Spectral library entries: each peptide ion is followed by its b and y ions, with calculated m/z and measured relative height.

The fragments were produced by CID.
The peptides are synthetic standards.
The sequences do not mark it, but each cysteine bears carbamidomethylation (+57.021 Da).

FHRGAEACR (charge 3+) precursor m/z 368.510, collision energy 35
143.071;1 b2++
175.119;40 y1+
203.597;9 y3++
221.121;24 b3++
249.632;12 b4++
268.118;51 y4++
285.135;176 b2+
285.151;176 b5++
332.148;54 y6++
335.150;68 y2+
349.672;347 b6++
385.191;34 b7++
406.187;137 y3+
410.198;363 y7++
441.236;32 b3+
465.206;48 b8++
478.728;1000 y8++
498.257;12 b4+
535.229;56 y4+
569.294;12 b5+
606.266;10 y5+
663.288;11 y6+
698.337;6 b6+

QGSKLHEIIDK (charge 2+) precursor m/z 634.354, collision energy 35
186.087;6 b2+
257.653;6 b5++
262.140;330 y2+
273.119;23 b3+
309.179;4 y5++
375.224;310 y3+
401.214;56 b4+
434.250;14 y7++
447.246;46 b8++
488.308;487 y4+
498.298;82 y8++
503.788;136 b9++
514.298;31 b5+
541.814;120 y9++
561.301;409 b10++
570.325;263 y10++
617.350;1000 y5+
651.357;37 b6+
754.409;490 y6+
780.400;119 b7+
867.493;363 y7+
893.484;125 b8+
995.588;101 y8+
1006.568;172 b9+
1082.620;67 y9+
1121.595;234 b10+
1139.642;40 y10+

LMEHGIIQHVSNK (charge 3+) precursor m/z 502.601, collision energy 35
147.113;10 y1+
224.132;2 y4++
245.132;95 b2+
256.120;4 b4++
261.156;25 y2+
284.631;18 b5++
292.661;60 y5++
341.173;24 b6++
348.188;183 y3+
356.690;35 y6++
374.174;57 b3+
397.715;29 b7++
413.233;91 y7++
447.256;150 y4+
461.744;37 b8++
469.775;44 y8++
511.233;31 b4+
530.274;119 b9++
566.815;438 y10++
568.255;51 b5+
579.808;144 b10++
584.315;211 y5+
631.336;1000 y11++
680.346;116 b12++
681.339;119 b6+
696.856;343 y12++
712.374;61 y6+
794.423;53 b7+
825.458;51 y7+
922.482;67 b8+
938.542;6 y8+
995.563;31 y9+
1059.540;4 b9+

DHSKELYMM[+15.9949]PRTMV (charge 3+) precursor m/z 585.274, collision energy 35
249.127;13 y2+
253.093;85 b2+
299.135;4 b5++
302.168;1000 y5++
340.125;26 b3+
350.174;33 y3+
355.677;25 b6++
375.685;18 y6++
437.209;48 b7++
441.206;75 y7++
468.220;174 b4+
502.729;74 b8++
506.276;42 y4+
522.737;29 y8++
576.247;507 b9++
579.279;94 y9++
597.263;15 b5+
603.328;317 y5+
624.773;13 b10++
643.801;6 y10++
702.824;14 b11++
707.848;40 y11++
710.347;29 b6+
750.364;130 y6+
751.364;275 y12++
753.347;83 b12++
818.868;159 b13++
819.894;121 y13++
873.410;34 b7+
881.404;73 y7+
1004.451;15 b8+
1044.468;10 y8+
1151.486;5 b9+
1157.552;2 y9+
1286.594;4 y10+

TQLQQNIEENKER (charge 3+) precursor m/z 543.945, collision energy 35
175.119;26 y1+
216.632;2 y3++
230.114;863 b2+
273.653;34 y4++
304.162;27 y2+
338.175;26 y5++
343.198;197 b3+
402.696;81 y6++
432.257;12 y3+
459.238;59 y7++
471.256;51 b4+
546.299;19 y4+
599.315;27 b5+
644.318;1000 y10++
675.342;68 y5+
713.358;33 b6+
728.357;28 b12++
764.889;131 y12++
804.385;115 y6+
826.442;21 b7+
917.469;15 y7+
955.484;7 b8+
1031.512;19 y8+
1084.527;6 b9+
1159.570;16 y9+
1198.570;2 b10+
1287.629;1 y10+

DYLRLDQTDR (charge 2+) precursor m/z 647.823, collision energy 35
279.098;66 b2+
290.146;18 y2+
317.643;1 y5++
331.187;4 b5++
374.185;26 y6++
388.701;5 b6++
391.194;35 y3+
392.182;23 b3+
452.730;32 b7++
503.254;21 b8++
519.252;862 y4+
548.283;112 b4+
560.767;10 b9++
634.279;158 y5+
661.367;228 b5+
747.363;249 y6+
776.394;1000 b6+
903.464;4 y7+
904.452;73 b7+
1005.500;201 b8+
1016.548;2 y8+
1120.527;618 b9+

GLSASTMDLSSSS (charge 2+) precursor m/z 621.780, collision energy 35
193.082;19 y2+
258.145;36 b3+
280.114;26 y3+
329.182;55 b4+
367.146;74 y4+
416.214;46 b5+
480.230;55 y5+
517.262;104 b6+
595.257;1000 y6+
648.302;87 b7+
726.297;118 y7+
763.329;64 b8+
827.345;97 y8+
876.413;211 b9+
914.377;154 y9+
963.445;130 b10+
985.414;72 y10+
1050.477;64 b11+
1072.446;108 y11+
1137.509;16 b12+
1185.530;1 y12+

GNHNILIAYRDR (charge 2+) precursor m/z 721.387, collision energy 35
290.146;45 y2+
309.131;47 b3+
325.174;4 b6++
397.219;4 y6++
417.235;12 b8++
423.173;98 b4+
446.247;16 y3+
498.767;13 b9++
510.303;14 y8++
536.258;162 b5+
567.325;102 y9++
609.310;38 y4+
634.331;50 b11++
635.854;192 y10++
649.342;177 b6+
680.347;151 y5+
762.426;99 b7+
793.432;72 y6+
833.463;55 b8+
906.516;112 y7+
996.526;31 b9+
1019.600;42 y8+
1133.643;36 y9+
1152.627;56 b10+
1267.654;1000 b11+
1270.702;3 y10+

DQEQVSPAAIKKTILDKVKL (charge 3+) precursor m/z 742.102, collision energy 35
244.093;76 b2+
244.184;76 y4++
260.197;21 y2+
358.239;7 y6++
359.265;14 y3+
373.135;67 b3+
465.305;11 y8++
487.360;52 y4+
501.194;74 b4+
529.353;19 y9++
584.304;27 b11++
593.400;47 y10++
600.262;97 b5+
602.387;33 y5+
648.351;32 b12++
685.461;148 y12++
687.294;44 b6+
715.471;124 y6+
720.979;67 y13++
755.417;19 b14++
769.506;108 y14++
784.347;13 b7+
811.959;21 b15++
813.022;938 y15++
828.555;32 y7+
855.384;43 b8+
862.556;758 y16++
869.473;80 b16++
926.585;521 y17++
929.603;46 y8+
933.520;60 b17++
983.054;109 b18++
991.106;1000 y18++
1039.505;28 b10+
1047.102;58 b19++
1057.698;16 y9+
1167.600;5 b11+
1185.793;7 y10+
1295.695;3 b12+
1298.877;3 y11+
1369.914;1 y12+
1396.743;1 b13+
1538.004;1 y14+
1622.911;1 b15+
1737.938;1 b16+

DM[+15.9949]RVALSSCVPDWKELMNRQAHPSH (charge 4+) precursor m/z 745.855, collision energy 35
226.110;5 y6+++
239.114;5 y4++
243.109;11 y2+
263.070;3 b2+
278.144;3 y7+++
295.142;3 b5++
316.158;4 y8+++
338.662;2 y6++
340.162;68 y3+
351.684;13 b6++
359.838;3 y9+++
395.200;29 b7++
397.533;7 y10+++
416.712;2 y7++
419.171;8 b3+
438.716;19 b8++
440.547;4 y11+++
473.734;17 y8++
477.220;22 y4+
483.246;13 y12+++
518.239;24 b4+
518.731;24 b9++
539.254;14 y9++
545.272;109 y13+++
548.258;9 y5+
554.597;17 b14+++
568.265;24 b10++
583.614;15 y14+++
589.276;47 b5+
595.796;29 y10++
597.612;12 b15+++
615.965;162 y15+++
616.792;228 b11++
635.306;17 b16+++
660.317;36 y11++
674.305;35 b12++
676.316;29 y6+
678.986;45 b17+++
702.332;114 y17+++
702.360;114 b6+
724.365;71 y12++
760.353;11 y19+++
767.345;17 b13++
789.392;35 b7+
798.048;12 y20+++
817.404;109 y13++
821.727;35 y21+++
831.392;16 b14++
832.417;25 y7+
835.400;16 b21+++
874.918;46 y14++
876.424;42 b8+
881.086;334 b22+++
895.914;24 b15++
906.783;28 y23+++
913.437;48 b23+++
923.444;1000 y15++
942.448;140 b24+++
946.460;47 y8+
952.456;13 b16++
955.795;21 y24+++
972.979;48 y16++
1017.976;12 b17++
1036.455;56 b9+
1052.994;43 y17++
1077.501;8 y9+
1096.510;20 y18++
1135.523;97 b10+
1140.026;17 y19++
1190.585;5 y10+
1196.568;1 y20++
1232.086;2 y21++
1232.576;6 b11+
1252.596;12 b21++
1281.621;24 y22++
1319.627;7 y11+
1347.603;17 b12+
1369.652;8 b23++
1447.722;1 y12+
1533.682;1 b13+
1661.777;1 b14+

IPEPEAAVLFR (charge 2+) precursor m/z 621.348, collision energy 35
175.119;1 y1+
211.144;47 b2+
322.187;65 y2+
340.187;161 b3+
435.271;116 y3+
437.239;2 b4+
451.758;362 y8++
516.280;10 y9++
534.340;92 y4+
564.806;864 y10++
566.282;27 b5+
605.377;77 y5+
637.319;8 b6+
676.414;71 y6+
708.356;11 b7+
805.457;38 y7+
807.425;25 b8+
902.509;1000 y8+
920.509;12 b9+
1031.552;203 y9+
1067.577;9 b10+
1128.605;42 y10+

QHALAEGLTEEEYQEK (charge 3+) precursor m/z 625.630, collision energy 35
202.611;6 y3++
261.145;14 b5++
266.125;89 b2+
276.155;162 y2+
284.142;40 y4++
337.162;14 b3+
348.664;9 y5++
354.177;51 b7++
404.214;375 y3+
410.719;240 b8++
413.185;56 y6++
450.246;72 b4+
461.243;542 b9++
477.706;85 y7++
521.283;68 b5+
525.764;661 b10++
528.230;798 y8++
567.277;597 y4+
584.772;64 y9++
590.286;874 b11++
650.326;99 b6+
654.807;1000 b12++
677.804;55 y11++
696.320;607 y5+
707.347;137 b7+
713.323;67 y12++
736.339;717 b13++
800.368;624 b14++
805.383;32 y14++
820.431;387 b8+
825.362;756 y6+
864.889;984 b15++
873.913;38 y15++
921.479;176 b9+
954.405;423 y7+
1050.521;57 b10+
1055.453;248 y8+
1168.537;2 y9+
1308.607;7 b12+
1471.670;2 b13+

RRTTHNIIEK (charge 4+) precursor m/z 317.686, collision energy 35
147.113;237 y1+
157.108;21 b2++
195.123;30 y3++
218.126;77 b5+++
251.665;73 y4++
251.813;73 y6+++
256.140;507 b6+++
258.156;306 b4++
276.155;188 y2+
285.496;144 y7+++
293.835;358 b7+++
308.687;221 y5++
326.686;531 b5++
331.530;52 b8+++
371.212;27 y9+++
377.216;8 y6++
383.707;979 b6++
389.239;1000 y3+
414.257;4 b3+
427.740;5 y7++
440.249;670 b7++
478.264;5 y8++
496.791;320 b8++
502.324;87 y4+
515.305;5 b4+
556.315;16 y9++
616.366;20 y5+

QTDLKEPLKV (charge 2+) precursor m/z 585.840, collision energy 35
230.114;107 b2+
246.181;460 y2+
293.184;1 y5++
293.663;1 b5++
345.140;161 b3+
357.231;141 y6++
358.185;36 b6++
359.265;45 y3+
413.773;543 y7++
456.318;1000 y4+
458.225;192 b4+
463.253;43 b8++
471.287;117 y8++
521.811;154 y9++
527.301;645 b9++
585.361;1 y5+
586.320;2 b5+
713.456;397 y6+
715.362;183 b6+
812.415;11 b7+
826.540;344 y7+
925.499;449 b8+
941.567;407 y8+
1042.614;37 y9+
1053.594;23 b9+